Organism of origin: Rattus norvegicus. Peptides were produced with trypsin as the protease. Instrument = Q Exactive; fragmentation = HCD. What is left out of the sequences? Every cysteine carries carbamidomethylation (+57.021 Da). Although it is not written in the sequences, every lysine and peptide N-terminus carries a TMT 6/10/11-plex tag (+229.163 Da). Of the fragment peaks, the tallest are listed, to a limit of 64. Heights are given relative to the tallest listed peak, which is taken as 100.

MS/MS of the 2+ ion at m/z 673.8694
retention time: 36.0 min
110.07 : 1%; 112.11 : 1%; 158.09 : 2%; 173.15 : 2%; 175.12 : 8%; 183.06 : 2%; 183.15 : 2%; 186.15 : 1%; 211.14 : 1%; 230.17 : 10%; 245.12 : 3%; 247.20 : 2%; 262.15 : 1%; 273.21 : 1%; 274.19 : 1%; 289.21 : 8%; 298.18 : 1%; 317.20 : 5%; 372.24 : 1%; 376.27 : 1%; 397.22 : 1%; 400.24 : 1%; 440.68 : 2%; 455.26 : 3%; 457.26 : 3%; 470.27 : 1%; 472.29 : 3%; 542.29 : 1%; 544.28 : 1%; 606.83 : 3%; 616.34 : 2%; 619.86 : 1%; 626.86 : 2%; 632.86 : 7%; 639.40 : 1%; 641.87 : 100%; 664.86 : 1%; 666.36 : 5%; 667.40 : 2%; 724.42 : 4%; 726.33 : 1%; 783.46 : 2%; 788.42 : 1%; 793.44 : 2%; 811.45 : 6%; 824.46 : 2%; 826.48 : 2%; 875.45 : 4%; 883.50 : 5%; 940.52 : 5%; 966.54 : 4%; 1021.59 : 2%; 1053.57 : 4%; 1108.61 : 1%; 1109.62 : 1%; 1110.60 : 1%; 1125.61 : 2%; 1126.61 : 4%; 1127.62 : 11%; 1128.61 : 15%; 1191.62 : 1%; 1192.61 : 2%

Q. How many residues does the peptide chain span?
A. 11 amino acid residues.

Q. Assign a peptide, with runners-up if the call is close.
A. SM[+15.9949]GPLGSPLSR
Probability: 99%

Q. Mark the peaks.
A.
  175.12 y1+
  262.15 y2+
  472.29 y4+
  616.34 y6+
  826.48 y8+
  883.50 y9+
  317.20 b1+
  788.42 b6+
  875.45 b7+
  158.09 y1-NH3+
  245.12 y2-NH3+
  455.26 y4-NH3+
  542.29 y5-NH3+
  966.54 y10-CH4SO+
  400.24 b2-CH4SO+
  457.26 b3-CH4SO+
  667.40 b5-CH4SO+
  724.42 b6-CH4SO+
  811.45 b7-CH4SO+
  1021.59 b9-CH4SO+
  289.21 a1+
  641.87 prec-CH4SO++
  664.86 prec-H2O++
  230.17 whole tag

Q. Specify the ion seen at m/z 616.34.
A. The ion y6+ gives the peak at m/z 616.34; it corresponds to the last 6 residues (GSPLSR), charge 1+.

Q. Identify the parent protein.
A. Phosphoenolpyruvate carboxykinase [GTP], mitochondrial (Pck2, F1LQJ7), residues 190 to 200; the same sequence is also encoded elsewhere (other genes: 1).

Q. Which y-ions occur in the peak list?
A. y1, y2, y4, y6, y8 and y9.

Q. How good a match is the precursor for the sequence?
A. The calculated m/z is 673.8686, so the error is +1.2 ppm.